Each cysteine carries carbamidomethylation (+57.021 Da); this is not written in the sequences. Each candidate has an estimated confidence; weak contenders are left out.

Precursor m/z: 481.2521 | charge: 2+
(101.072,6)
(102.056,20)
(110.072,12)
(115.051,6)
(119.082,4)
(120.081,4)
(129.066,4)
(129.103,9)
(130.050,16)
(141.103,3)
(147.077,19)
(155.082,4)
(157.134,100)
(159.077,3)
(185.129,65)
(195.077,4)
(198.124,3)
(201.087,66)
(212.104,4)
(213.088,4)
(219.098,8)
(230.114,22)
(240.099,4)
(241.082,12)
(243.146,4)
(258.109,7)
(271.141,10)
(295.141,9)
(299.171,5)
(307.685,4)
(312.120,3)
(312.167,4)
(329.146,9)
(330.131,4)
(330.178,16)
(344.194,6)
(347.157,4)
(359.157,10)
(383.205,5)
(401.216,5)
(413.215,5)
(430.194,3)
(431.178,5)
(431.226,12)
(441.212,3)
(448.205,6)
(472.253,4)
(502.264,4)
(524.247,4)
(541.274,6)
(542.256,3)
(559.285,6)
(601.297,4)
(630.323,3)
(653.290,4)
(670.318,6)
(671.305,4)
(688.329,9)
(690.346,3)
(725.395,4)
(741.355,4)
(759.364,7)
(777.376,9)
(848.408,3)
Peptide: LASK(+114.04)TQEA (prob. 0.99)
PTMs: a diglycine remnant of ubiquitin on K4
Monoisotopic mass: 960.4876 Da
Error: +2.1 ppm
Explained intensity: 71%
Backbone bonds with an ion: 6 of 7
Taxon: Homo sapiens
Observed mass: 960.490 Da
Specificity: one end was not made by the enzyme
Order taken from the database: E7-A8
Explained peaks:
(101.072,6) [imm. Q]
(102.056,20) [imm. E]
(110.072,12) [unassigned]
(115.051,6) [unassigned]
(119.082,4) [unassigned]
(120.081,4) [unassigned]
(129.066,4) [unassigned]
(129.103,9) [unassigned]
(130.050,16) [unassigned]
(141.103,3) [unassigned]
(147.077,19) [unassigned]
(155.082,4) [unassigned]
(157.134,100) [a2]
(159.077,3) [internal-AS]
(185.129,65) [b2]
(195.077,4) [unassigned]
(198.124,3) [unassigned]
(201.087,66) [y2-18]
(212.104,4) [internal-TQ-18]
(213.088,4) [unassigned]
(219.098,8) [y2]
(230.114,22) [internal-TQ]
(240.099,4) [internal-QE-18]
(241.082,12) [unassigned]
(243.146,4) [unassigned]
(258.109,7) [internal-QE]
(271.141,10) [unassigned]
(295.141,9) [unassigned]
(299.171,5) [b5-18(2+)]
(307.685,4) [unassigned]
(312.120,3) [unassigned]
(312.167,4) [internal-SK(+114.04)-18]
(329.146,9) [y3-18]
(330.131,4) [y3-17]
(330.178,16) [internal-SK(+114.04)]
(344.194,6) [internal-K(+114.04)T]
(347.157,4) [y3]
(359.157,10) [internal-TQE]
(383.205,5) [internal-ASK(+114.04)-18]
(401.216,5) [internal-ASK(+114.04)]
(413.215,5) [internal-SK(+114.04)T-18]
(430.194,3) [y4-18]
(431.178,5) [y4-17]
(431.226,12) [internal-SK(+114.04)T]
(441.212,3) [unassigned]
(448.205,6) [y4]
(472.253,4) [internal-K(+114.04)TQ]
(502.264,4) [internal-ASK(+114.04)T]
(524.247,4) [unassigned]
(541.274,6) [unassigned]
(542.256,3) [unassigned]
(559.285,6) [internal-SK(+114.04)TQ]
(601.297,4) [internal-K(+114.04)TQE]
(630.323,3) [unassigned]
(653.290,4) [unassigned]
(670.318,6) [unassigned]
(671.305,4) [unassigned]
(688.329,9) [unassigned]
(690.346,3) [y5]
(725.395,4) [b6-18]
(741.355,4) [unassigned]
(759.364,7) [y6-18]
(777.376,9) [y6]
(848.408,3) [y7]

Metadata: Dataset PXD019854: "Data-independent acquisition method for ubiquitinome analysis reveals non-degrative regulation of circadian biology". Sample organism: Homo sapiens. Sample details: strain: U2OS; material: cells; treatment: MG132 (proteasome inhibitor); dose: 10 µM; time: 4 h; medium: DMEM with 10% fetal bovine serum; extract: diGly (K-ε-GG) antibody enrichment; fraction: pool P2. The peptides come from proteins digested with trypsin. Peptides were fragmented with HCD and the spectra were recorded on Q Exactive.